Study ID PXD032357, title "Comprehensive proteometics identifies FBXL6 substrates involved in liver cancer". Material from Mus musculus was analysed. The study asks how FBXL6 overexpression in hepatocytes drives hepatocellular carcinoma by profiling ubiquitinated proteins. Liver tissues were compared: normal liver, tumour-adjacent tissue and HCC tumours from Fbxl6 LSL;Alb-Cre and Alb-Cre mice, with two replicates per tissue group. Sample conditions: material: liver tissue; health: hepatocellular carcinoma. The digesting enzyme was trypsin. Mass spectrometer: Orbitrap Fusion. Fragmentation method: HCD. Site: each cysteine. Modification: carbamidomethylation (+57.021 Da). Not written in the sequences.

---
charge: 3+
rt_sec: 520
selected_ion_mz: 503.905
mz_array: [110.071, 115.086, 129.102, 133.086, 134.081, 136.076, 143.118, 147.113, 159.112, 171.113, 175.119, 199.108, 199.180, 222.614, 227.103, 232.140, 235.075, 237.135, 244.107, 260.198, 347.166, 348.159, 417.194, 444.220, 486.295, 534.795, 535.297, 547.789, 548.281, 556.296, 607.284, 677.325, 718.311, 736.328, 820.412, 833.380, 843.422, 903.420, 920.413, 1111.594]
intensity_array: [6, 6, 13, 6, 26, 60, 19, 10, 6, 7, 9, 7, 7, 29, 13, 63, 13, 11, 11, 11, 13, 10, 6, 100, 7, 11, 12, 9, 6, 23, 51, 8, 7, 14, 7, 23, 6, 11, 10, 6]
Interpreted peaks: y4 = 444.220, y2 = 232.140, Y immonium = 136.076, y5 = 607.284, y4++ = 222.614, y7 = 833.380, y6 = 736.328, b2 = 235.075, int(PE) = 227.103, y3 = 347.166, b7 = 903.420, y8 = 920.413, b3 = 348.159, y1 = 175.119, b5 = 677.325, int(PE-CO) = 199.108, y6-H2O = 718.311, y7++ = 417.194
Possible sequences:
#1 M[+15.9949]SLK[+114.0429]SPEYPDGR	near certain, 99%
Modified residues: oxidation on M1 and a diglycine remnant of ubiquitin on K4; Formula: C63H100N18O23S; Intensity explained: 66%; Backbone bonds with an ion: 10 of 11; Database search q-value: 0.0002; Taxon: Mus musculus; Precursor neutral mass: 1508.693 Da; Stretches of unproven order: M1-S2